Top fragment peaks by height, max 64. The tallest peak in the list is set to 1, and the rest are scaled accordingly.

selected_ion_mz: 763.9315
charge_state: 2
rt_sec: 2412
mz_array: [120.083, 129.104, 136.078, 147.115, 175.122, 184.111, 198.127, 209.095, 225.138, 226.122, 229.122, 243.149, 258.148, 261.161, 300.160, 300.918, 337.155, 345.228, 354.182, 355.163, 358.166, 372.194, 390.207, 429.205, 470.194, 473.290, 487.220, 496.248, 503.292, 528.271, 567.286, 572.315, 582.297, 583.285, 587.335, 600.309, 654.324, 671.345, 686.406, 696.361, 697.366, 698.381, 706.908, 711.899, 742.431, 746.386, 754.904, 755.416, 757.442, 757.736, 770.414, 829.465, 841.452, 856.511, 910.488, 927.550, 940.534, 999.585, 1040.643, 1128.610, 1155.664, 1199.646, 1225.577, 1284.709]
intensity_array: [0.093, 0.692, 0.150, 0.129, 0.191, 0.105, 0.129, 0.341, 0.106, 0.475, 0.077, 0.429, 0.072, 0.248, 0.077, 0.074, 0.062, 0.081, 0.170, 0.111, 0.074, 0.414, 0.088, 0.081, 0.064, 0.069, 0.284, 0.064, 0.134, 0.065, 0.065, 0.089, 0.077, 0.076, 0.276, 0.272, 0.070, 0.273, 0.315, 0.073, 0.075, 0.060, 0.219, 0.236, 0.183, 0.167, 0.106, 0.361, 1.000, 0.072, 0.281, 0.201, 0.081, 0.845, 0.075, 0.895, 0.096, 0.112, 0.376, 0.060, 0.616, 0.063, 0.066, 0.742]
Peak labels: y1 (175.122), y3 (345.228), y4 (473.290), y5 (587.335), y6 (686.406), y7 (757.442), y8 (856.511), y9 (927.550), y10 (1040.643), y11 (1155.664), y12 (1284.709), y13^2 (706.908), b2 (243.149), b3 (372.194), b4 (487.220), b5 (600.309), b6 (671.345), b7 (770.414), b8 (841.452), b2-H2O (225.138), b2-NH3 (226.122), b3-H2O (354.182), b3-NH3 (355.163), b4-NH3 (470.194), b5-H2O (582.297), b5-NH3 (583.285), b6-NH3 (654.324), a5 (572.315), parent-NH3^2 (755.416), internal DL (229.122), internal KE (258.148), internal DLA (300.160), internal EDL (358.166), internal EDLA (429.205)
Shortlist:
* NKEDLAVAVNQGLR [0.99]
Mass error: +17.8 ppm
Bond coverage: 12 of 13
Measured neutral mass: 1525.848 Da

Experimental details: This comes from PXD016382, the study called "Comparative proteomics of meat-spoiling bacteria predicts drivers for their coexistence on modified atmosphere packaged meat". The sample: material: bacterial cells; medium: meat simulation medium; time: exponential growth phase. The digestion used trypsin. MS instrument: Q Exactive HF-X | fragmentation: HCD.